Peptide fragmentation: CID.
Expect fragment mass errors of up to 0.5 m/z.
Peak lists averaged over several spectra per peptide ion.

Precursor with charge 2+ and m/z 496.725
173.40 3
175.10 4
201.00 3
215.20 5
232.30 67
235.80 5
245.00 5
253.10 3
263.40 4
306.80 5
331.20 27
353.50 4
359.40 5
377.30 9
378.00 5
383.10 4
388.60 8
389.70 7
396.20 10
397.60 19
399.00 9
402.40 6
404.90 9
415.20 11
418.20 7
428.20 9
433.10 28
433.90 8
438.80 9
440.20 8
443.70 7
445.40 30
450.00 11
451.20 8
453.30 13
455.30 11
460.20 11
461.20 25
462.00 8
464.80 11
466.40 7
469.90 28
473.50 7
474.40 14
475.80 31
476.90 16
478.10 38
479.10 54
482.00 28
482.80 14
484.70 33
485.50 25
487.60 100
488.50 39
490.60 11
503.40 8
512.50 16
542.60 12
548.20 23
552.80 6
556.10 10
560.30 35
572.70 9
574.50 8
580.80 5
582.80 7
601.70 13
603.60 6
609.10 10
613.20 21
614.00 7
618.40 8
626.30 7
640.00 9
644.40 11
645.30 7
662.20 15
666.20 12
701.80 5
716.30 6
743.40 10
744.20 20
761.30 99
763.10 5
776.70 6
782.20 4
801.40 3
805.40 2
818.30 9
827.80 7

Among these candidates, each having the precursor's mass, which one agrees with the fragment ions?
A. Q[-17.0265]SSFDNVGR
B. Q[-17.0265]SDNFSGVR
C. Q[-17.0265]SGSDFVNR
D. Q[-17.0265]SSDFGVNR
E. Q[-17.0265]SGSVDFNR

The answer is Q[-17.0265]SSFDNVGR, option A. Match counts for b and y ions: 11 for A, 7 for B, 4 for C, 6 for D and 3 for E.

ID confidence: 99%
Labelled peaks:
ion	m/z
y1+ +R	175.10
y2+ +G	232.30
y3+ +V	331.20
y4+ +N	445.40
y5+ +D	560.30
b4+	433.10
b5+ +D	548.20
b6+ +N	662.20
b7+ +V	761.30
b8+ +G	818.30
y2-NH3+	215.20
y4-NH3+	428.20
b4-H2O+	415.20
b8-NH3+	801.40
precursor-H2O++	487.60